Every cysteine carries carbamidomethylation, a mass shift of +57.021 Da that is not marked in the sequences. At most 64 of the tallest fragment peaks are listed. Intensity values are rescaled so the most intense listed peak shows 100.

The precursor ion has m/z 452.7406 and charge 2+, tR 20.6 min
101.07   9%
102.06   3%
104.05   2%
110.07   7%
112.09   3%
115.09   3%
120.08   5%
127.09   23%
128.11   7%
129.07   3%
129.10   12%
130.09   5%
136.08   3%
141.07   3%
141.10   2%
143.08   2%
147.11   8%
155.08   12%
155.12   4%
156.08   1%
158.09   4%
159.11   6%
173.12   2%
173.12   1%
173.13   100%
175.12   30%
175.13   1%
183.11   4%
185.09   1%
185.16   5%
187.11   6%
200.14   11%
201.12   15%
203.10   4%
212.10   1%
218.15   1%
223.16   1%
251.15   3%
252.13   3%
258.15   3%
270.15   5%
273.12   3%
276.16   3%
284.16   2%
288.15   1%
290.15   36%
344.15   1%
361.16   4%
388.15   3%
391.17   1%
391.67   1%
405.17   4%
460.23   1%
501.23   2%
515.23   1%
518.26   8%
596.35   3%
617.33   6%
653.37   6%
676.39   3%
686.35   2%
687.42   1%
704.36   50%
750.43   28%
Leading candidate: TVSVIDDR (99%)
Elemental formula: C37H65N11O15
Theoretical neutral mass: 903.4662 Da
Mass error: +0.5 ppm
Matched intensity: 58%
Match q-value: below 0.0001
From protein: V-type proton ATPase subunit d 1 (ATP6V0D1, P61421)
Protein positions: 66-73
Organism: Homo sapiens
Observed mass: 903.467 Da
Peptide ends: one end was not made by the enzyme
Residues whose order the peaks leave open: T1-V2
Peak assignments: 173.13 -> a2 | 704.36 -> y6 | 290.15 -> y2 | 175.12 -> y1 | 201.12 -> b2 | 518.26 -> y4 | 187.11 -> VS internal | 159.11 -> VS-28 internal | 617.33 -> y5 | 270.15 -> b3-18 | 405.17 -> y3 | 183.11 -> b2-18 | 158.09 -> y1-17 | 388.15 -> y3-17 | 112.09 -> immonium R-17 | 273.12 -> y2-17 | 501.23 -> y4-17 | 686.35 -> y6-18 | 288.15 -> b3 | 344.15 -> IDD internal

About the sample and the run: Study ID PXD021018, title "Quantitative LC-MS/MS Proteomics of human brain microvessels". The origin of the sample is Homo sapiens. The sample: material: brain microvessels; extract: tryptic peptides (FASP). Proteolysis: trypsin. Which instrument and fragmentation? Q Exactive HF and HCD.